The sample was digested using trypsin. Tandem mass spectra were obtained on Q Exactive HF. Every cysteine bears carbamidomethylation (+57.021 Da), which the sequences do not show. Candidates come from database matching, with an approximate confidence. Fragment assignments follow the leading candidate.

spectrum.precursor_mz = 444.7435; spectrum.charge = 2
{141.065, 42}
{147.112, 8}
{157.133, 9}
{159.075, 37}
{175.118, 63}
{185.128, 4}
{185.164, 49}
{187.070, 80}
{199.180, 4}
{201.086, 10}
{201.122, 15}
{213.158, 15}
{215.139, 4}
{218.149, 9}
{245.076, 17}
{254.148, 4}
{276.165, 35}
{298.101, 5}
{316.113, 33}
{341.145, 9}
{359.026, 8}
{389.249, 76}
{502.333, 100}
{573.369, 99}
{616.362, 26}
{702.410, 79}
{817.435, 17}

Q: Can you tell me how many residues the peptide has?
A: Length: 8 residues.

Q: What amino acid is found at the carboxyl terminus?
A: R (arginine).

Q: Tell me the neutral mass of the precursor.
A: 887.472 Da, the result of (m/z minus 1.00728) times 2.

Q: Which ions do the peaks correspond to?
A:
* 175.118 = y1
* 276.165 = y2
* 389.249 = y3
* 502.333 = y4
* 573.369 = y5
* 702.410 = y6
* 817.435 = y7
* 187.070 = b2
* 316.113 = b3
* 298.101 = b3-H2O
* 159.075 = a2
* 157.133 = int(AL-CO)
* 185.128 = int(AL)
* 201.086 = int(EA)
* 215.139 = int(LT)
* 245.076 = int(N(deam)E)

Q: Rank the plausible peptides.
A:
1. AN(deam)EALLTR: 99%

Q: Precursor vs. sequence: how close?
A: By calculation the m/z is 444.7429, which means an error of +1.4 ppm.

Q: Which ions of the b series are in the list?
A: b2 and b3.

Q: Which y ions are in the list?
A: y1, y2, y3, y4, y5, y6 and y7.

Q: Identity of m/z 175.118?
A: m/z 175.118 is y1: the last residue (R), charge 1+.